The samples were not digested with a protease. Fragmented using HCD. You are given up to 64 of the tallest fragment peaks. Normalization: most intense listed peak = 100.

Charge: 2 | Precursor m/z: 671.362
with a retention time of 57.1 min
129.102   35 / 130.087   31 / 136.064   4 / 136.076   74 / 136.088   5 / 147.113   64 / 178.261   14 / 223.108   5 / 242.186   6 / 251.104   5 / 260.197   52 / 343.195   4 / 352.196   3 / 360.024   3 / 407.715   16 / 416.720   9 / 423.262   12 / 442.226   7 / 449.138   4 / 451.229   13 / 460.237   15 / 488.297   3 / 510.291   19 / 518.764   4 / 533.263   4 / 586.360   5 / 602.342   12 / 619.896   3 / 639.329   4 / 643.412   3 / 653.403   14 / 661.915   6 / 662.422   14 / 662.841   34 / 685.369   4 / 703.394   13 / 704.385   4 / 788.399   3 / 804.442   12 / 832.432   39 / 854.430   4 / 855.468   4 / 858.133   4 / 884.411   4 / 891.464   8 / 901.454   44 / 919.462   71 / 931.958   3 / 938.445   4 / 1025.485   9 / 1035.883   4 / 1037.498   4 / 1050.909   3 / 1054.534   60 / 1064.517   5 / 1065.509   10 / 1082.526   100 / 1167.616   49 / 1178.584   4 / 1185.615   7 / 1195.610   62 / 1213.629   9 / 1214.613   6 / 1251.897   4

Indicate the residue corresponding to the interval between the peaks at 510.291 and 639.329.
The difference is 129.038, which corresponds to glutamate (E), residue mass 129.043.

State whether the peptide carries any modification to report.
No modification to report.

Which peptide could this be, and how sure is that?
RIFANTESYLK, 99%

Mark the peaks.
129.10 (y1-H2O); 130.09 (y1-NH3); 136.08 (Imm-Y); 147.11 (y1); 223.11 (internal SY-CO); 242.19 (y2-H2O); 251.10 (internal SY); 260.20 (y2); 343.20 (b6-H2O^2); 352.20 (b6^2); 407.72 (b7-H2O^2); 416.72 (b7^2); 423.26 (y3); 451.23 (b8-H2O^2); 460.24 (b8^2); 488.30 (b4); 510.29 (y4); 602.34 (b5); 639.33 (y5); 662.84 (parent-NH3^2); 703.39 (b6); 804.44 (a7); 832.43 (b7); 854.43 (y7); 891.46 (a8); 901.45 (b8-H2O); 919.46 (b8); 1054.53 (y9-H2O); 1064.52 (b9-H2O); 1065.51 (b9-NH3); 1082.53 (b9); 1167.62 (y10-H2O); 1178.58 (b10-NH3); 1185.62 (y10); 1195.61 (b10)

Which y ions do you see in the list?
y1, y2, y3, y4, y5, y7 and y10.

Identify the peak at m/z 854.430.
m/z 854.430 is labelled y7, which refers to the last 7 residues (NTESYLK), charge 1+.